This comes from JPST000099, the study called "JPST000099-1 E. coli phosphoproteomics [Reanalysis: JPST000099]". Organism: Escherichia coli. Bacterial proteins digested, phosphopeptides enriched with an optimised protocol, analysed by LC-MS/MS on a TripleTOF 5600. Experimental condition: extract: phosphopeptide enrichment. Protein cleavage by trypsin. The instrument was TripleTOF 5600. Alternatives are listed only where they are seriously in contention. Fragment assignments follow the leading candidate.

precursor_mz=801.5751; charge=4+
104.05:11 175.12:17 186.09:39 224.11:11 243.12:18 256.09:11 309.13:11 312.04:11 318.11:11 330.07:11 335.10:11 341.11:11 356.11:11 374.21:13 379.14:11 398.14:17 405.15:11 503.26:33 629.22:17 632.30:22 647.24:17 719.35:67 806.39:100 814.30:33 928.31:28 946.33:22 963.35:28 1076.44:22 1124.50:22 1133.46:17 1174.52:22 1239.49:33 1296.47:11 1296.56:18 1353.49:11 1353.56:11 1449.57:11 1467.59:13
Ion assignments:
104.05	immonium M
175.12	y1
186.09	b2
318.11	EGM internal
374.21	y3
503.26	y4
629.22	b7-NH3
632.30	y5
814.30	b9-H2O
946.33	b10-NH3
963.35	b10
1076.44	b11
1133.46	b12
1239.49	y11
1353.56	y13
1449.57	y14-H2O
1467.59	y14
Top candidate: NASNDGSEGMLGAGTGMDANGGN[Deamidated]GNM[Oxidation]SSEEQAR
Match confidence: 55%
Lower-ranked matches: NASNDGSEGMLGAGTGMDAN[Deamidated]GGNGNM[Oxidation]SSEEQAR, 15%; NASNDGSEGMLGAGTGMDANGGNGN[Deamidated]M[Oxidation]SSEEQAR, 10%
Observed mass: 3202.271 Da